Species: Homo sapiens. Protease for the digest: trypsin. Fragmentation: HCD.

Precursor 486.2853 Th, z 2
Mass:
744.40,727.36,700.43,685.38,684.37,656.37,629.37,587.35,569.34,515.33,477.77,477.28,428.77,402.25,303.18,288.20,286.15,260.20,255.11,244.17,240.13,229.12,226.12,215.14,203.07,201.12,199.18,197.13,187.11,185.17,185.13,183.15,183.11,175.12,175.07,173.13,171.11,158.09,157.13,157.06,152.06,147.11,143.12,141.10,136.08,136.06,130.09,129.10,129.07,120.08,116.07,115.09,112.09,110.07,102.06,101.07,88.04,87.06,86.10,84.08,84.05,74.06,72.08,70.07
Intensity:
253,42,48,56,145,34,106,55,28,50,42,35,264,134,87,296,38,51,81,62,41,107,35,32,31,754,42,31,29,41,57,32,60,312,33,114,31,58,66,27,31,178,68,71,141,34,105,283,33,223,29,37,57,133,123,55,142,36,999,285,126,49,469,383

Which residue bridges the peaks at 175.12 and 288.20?
The separation is 113.08, consistent with leucine or isoleucine (L/I) at residue mass 113.08.

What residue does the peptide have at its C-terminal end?
Arginine, symbol R.

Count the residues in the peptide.
Peptide length = 8 residues.

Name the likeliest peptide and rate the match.
DRLGLEIR (confidence 0.98)

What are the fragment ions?
immonium E-H2O 84.05, immonium L/I 86.10, a1 88.04, immonium E 102.06, immonium R-NH3 112.09, y1-NH3 158.09, y1 175.12, b2-NH3 255.11, y2 288.20, y7 2+ 428.77, parent-H2O 2+ 477.28, parent-NH3 2+ 477.77, y5-H2O 569.34, y5 587.35, a6 656.37, b6 684.37, y6 700.43

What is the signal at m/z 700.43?
Identity of m/z 700.43: y6 - the last 6 residues (LGLEIR), charge 1+.